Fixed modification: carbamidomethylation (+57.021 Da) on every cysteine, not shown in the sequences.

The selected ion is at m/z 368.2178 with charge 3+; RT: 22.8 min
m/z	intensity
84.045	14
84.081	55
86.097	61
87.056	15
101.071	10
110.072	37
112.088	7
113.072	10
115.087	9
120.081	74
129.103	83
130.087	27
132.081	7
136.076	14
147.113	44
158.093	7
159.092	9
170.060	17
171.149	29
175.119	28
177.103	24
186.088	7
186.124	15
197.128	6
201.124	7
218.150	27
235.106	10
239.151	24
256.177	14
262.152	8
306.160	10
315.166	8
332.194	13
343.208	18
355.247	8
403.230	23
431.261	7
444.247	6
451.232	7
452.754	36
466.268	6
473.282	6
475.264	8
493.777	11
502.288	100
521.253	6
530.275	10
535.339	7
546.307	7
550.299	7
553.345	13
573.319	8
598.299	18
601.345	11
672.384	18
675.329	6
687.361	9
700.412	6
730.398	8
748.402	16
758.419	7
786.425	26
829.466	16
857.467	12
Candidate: VVRPTFANAK (0.99)
Calculated mass: 1101.6295 Da
Backbone bonds with an ion: 8 of 9
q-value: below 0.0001
Observed mass: 1101.632 Da
Order not fixed by the main ion series: P4-T5
Ion assignments:
84.045	14	?
84.081	55	imm(K-NH3)
86.097	61	?
87.056	15	imm(N)
101.071	10	?
110.072	37	?
112.088	7	imm(R-NH3)
113.072	10	?
115.087	9	?
120.081	74	imm(F)
129.103	83	y1-H2O
130.087	27	y1-NH3
132.081	7	?
136.076	14	?
147.113	44	y1
158.093	7	internal AN-CO
159.092	9	?
170.060	17	?
171.149	29	a2
175.119	28	?
177.103	24	?
186.088	7	internal AN
186.124	15	?
197.128	6	?
201.124	7	y2-NH3
218.150	27	y2
235.106	10	?
239.151	24	?
256.177	14	internal VR
262.152	8	?
306.160	10	?
315.166	8	y3-NH3
332.194	13	y3
343.208	18	?
355.247	8	b3
403.230	23	y4
431.261	7	?
444.247	6	?
451.232	7	?
452.754	36	y8^2+
466.268	6	?
473.282	6	?
475.264	8	?
493.777	11	y9-NH3^2+
502.288	100	y9^2+
521.253	6	?
530.275	10	?
535.339	7	b5-H2O
546.307	7	?
550.299	7	y5
553.345	13	b5
573.319	8	?
598.299	18	?
601.345	11	?
672.384	18	?
675.329	6	?
687.361	9	?
700.412	6	b6
730.398	8	?
748.402	16	y7
758.419	7	?
786.425	26	?
829.466	16	?
857.467	12	?

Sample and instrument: This sample is of Burkholderia sp. H5.7(2011) origin. Digestion protease: trypsin. Mass spectrometer used: Q Exactive.